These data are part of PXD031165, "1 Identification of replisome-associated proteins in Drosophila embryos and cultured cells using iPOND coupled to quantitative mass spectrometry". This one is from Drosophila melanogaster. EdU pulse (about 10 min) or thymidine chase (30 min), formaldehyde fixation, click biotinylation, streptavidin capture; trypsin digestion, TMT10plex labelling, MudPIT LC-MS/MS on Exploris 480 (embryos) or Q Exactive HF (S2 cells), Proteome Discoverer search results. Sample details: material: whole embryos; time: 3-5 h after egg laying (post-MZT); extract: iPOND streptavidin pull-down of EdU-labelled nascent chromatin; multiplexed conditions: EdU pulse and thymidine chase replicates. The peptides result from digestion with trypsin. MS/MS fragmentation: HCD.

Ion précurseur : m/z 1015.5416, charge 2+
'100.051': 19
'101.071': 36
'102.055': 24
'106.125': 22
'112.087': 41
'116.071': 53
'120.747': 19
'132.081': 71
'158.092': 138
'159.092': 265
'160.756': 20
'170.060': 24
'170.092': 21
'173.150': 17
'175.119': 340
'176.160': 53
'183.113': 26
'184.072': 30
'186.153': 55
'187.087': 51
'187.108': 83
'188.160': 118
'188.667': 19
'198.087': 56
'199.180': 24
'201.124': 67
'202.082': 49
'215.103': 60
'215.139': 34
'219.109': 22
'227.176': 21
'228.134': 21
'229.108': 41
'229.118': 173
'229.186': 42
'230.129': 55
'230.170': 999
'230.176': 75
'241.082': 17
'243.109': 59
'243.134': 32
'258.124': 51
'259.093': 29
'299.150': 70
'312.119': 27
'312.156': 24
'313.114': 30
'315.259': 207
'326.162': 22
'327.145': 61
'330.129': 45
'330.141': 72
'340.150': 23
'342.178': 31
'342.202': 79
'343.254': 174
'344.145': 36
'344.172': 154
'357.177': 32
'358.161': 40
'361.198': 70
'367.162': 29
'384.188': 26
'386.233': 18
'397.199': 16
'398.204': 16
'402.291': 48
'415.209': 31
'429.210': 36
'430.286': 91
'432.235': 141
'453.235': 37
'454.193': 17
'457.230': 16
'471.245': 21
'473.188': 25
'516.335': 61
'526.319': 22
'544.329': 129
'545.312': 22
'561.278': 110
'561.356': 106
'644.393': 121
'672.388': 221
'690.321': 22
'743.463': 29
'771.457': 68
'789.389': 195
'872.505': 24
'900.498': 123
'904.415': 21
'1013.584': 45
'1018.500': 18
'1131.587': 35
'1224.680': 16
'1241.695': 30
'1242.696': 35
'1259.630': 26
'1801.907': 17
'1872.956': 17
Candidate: [+229.1629]-LSNQVELLDVEEAWR, 99%
Modifications: a TMT 6/10/11-plex tag on the N-terminus | Calculated monoisotopic mass: 2029.0683 Da | Organism: Drosophila melanogaster
Fragment annotation: 175.119 [y1+], 361.198 [y2+], 432.235 [y3+], 561.278 [y4+], 690.321 [y5+], 789.389 [y6+], 904.415 [y7+], 1259.630 [y10+], 343.254 [b1+], 430.286 [b2+], 544.329 [b3+], 672.388 [b4+], 771.457 [b5+], 900.498 [b6+], 1013.584 [b7+], 1241.695 [b9+], 158.092 [y1-NH3+], 344.172 [y2-NH3+], 415.209 [y3-NH3+], 526.319 [b3-H2O+], 315.259 [a1+], 402.291 [a2+], 516.335 [a3+], 644.393 [a4+], 743.463 [a5+], 872.505 [a6+], 184.072 [internal SN-H2O], 187.108 [internal DV-CO], 199.180 [internal LL-CO], 201.124 [internal VE-CO], 202.082 [internal SN], 215.103 [internal DV], 215.139 [internal EL-CO], 227.176 [internal LL], 228.134 [internal QV], 229.118 [internal VE], 230.129 [internal AW-CO], 241.082 [internal EE-H2O], 243.109 [internal NQ], 243.134 [internal EL], 258.124 [internal AW], 259.093 [internal EE], 312.119 [internal EEA-H2O], 330.129 [internal EEA], 330.141 [internal SNQ], 340.150 [internal VEE-H2O], 342.178 [internal NQV], 342.202 [internal VEL], 344.145 [internal DVE], 357.177 [internal QVE], 358.161 [internal VEE], 429.210 [internal SNQV], 457.230 [internal LDVE], 471.245 [internal ELLD], 473.188 [internal DVEE], 101.071 [imm. Q], 102.055 [imm. E], 112.087 [imm. R-NH3], 159.092 [imm. W], 230.170 [whole tag], 1242.696 [b9+ iso1]